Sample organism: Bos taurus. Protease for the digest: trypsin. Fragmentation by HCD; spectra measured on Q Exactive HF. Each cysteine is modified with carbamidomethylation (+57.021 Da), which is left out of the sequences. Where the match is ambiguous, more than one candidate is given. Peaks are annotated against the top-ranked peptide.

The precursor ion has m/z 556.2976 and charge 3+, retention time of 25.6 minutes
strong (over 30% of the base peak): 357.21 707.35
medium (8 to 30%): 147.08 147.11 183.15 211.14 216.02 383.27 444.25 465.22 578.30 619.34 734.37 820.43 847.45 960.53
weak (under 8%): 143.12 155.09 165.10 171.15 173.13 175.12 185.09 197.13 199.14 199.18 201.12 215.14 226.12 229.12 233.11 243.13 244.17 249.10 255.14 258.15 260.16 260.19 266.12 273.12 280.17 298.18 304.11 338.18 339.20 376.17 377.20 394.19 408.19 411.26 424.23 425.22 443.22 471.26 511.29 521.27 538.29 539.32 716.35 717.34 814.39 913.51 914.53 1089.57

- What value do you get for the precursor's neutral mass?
  The m/z less the proton mass (1.00728), all multiplied by 3, is 1665.871 Da.

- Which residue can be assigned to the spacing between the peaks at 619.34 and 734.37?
  For a gap of 115.03, the match is aspartate (D), with residue mass 115.03.

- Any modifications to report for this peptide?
  No.

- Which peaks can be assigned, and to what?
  [(707.35, "b6"), (465.22, "b4"), (734.37, "y6"), (847.45, "y7"), (578.30, "b5"), (147.11, "y1"), (820.43, "b7"), (619.34, "y5"), (960.53, "y8"), (394.19, "b3"), (266.12, "b2"), (717.34, "y6-NH3"), (377.20, "y3"), (376.17, "b3-H2O"), (249.10, "b2-NH3"), (424.23, "y7++"), (716.35, "y6-H2O"), (471.26, "internal LDNK"), (1089.57, "y9"), (233.11, "b4++"), (258.15, "y2-H2O")]

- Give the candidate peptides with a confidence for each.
  HQQALEILDNKTEK (prob. 0.99)